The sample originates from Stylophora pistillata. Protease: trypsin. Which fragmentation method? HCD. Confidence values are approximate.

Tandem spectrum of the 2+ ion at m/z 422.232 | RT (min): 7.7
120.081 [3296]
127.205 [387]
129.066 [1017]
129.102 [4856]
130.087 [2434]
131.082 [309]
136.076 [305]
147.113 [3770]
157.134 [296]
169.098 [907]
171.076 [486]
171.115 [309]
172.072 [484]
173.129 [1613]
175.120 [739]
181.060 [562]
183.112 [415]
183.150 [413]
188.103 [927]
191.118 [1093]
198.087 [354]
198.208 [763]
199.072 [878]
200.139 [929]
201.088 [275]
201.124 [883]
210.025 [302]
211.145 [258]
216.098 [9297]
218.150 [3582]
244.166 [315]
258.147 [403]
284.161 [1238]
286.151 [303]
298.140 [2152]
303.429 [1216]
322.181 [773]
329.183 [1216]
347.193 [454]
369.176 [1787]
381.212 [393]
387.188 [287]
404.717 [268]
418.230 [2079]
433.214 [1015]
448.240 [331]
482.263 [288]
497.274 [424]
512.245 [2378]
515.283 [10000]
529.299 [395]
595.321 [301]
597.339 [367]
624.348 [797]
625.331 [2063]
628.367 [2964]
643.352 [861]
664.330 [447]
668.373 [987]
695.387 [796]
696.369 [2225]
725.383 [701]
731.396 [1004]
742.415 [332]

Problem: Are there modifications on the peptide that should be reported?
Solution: No.

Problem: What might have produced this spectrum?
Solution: TNLPAEAK (prob. 0.99)

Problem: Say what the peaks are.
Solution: 129.102: y1-H2O, 130.087: y1-NH3, 147.113: y1, 169.098: internal PA, 183.150: internal LP-CO, 188.103: a2, 198.087: b2-H2O, 199.072: b2-NH3, 200.139: y2-H2O, 201.088: internal AE, 201.124: y2-NH3, 211.145: internal LP, 216.098: b2, 218.150: y2, 258.147: y5 2+, 298.140: internal PAE, 329.183: b3, 347.193: y3, 369.176: internal PAEA, 418.230: y4, 497.274: b5, 515.283: y5, 628.367: y6, 725.383: y7-NH3, 742.415: y7

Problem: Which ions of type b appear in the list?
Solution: b2, b3 and b5.

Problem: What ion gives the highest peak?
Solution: At m/z 515.283: y5, corresponding to the last 5 residues (PAEAK), charge 1+.

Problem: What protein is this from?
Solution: Apoptotic protease-activating factor 1 (apaf1, A0A2B4SA85), residues 1379 to 1386.